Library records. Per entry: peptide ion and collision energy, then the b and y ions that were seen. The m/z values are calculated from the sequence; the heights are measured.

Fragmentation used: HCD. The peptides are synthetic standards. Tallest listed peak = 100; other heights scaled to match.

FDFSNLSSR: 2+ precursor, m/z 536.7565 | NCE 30
175.12 | 7 = y1
262.15 | 7 = y2
263.10 | 52 = b2
288.66 | 1 = y5^2
349.18 | 32 = y3
405.71 | 7 = y7^2
410.17 | 4 = b3
462.27 | 22 = y4
497.20 | 2 = b4
576.31 | 38 = y5
663.34 | 83 = y6
810.41 | 100 = y7
925.44 | 47 = y8

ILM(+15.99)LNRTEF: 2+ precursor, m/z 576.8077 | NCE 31
166.09 | 22 = y1
227.18 | 46 = b2
295.13 | 2 = y2
374.21 | 27 = b3
379.22 | 2 = b6^2
396.18 | 2 = y3
429.75 | 2 = b7^2
463.72 | 9 = y7^2
487.29 | 2 = b4
494.27 | 6 = b8^2
520.27 | 18 = y8^2
552.28 | 10 = y4
666.32 | 35 = y5
757.44 | 5 = b6
779.40 | 74 = y6
858.49 | 4 = b7
926.44 | 100 = y7
987.53 | 9 = b8
1039.52 | 23 = y8

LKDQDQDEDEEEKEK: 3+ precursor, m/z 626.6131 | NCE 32
147.11 | 24 = y1
242.19 | 33 = b2
267.15 | 3 = y4^2
276.16 | 19 = y2
300.65 | 4 = b5^2
331.67 | 2 = y5^2
357.21 | 13 = b3
364.68 | 3 = b6^2
396.19 | 9 = y6^2
404.25 | 30 = y3
422.20 | 13 = b7^2
453.71 | 18 = y7^2
485.27 | 7 = b4
486.72 | 1 = b8^2
518.23 | 13 = y8^2
533.29 | 28 = y4
544.23 | 5 = b9^2
575.74 | 11 = y9^2
600.30 | 23 = b5
639.77 | 9 = y10^2
662.34 | 36 = y5
673.27 | 2 = b11^2
697.28 | 19 = y11^2
728.36 | 8 = b6
761.31 | 16 = y12^2
791.38 | 34 = y6
818.83 | 100 = y13^2
843.38 | 30 = b7
866.36 | 6 = b14^2
882.87 | 37 = y14^2
906.41 | 56 = y7
972.43 | 8 = b8
1035.45 | 20 = y8
1087.45 | 13 = b9
1150.47 | 25 = y9
1216.50 | 3 = b10
1278.53 | 6 = y10
1345.54 | 1 = b11
1393.56 | 13 = y11
1474.58 | 3 = b12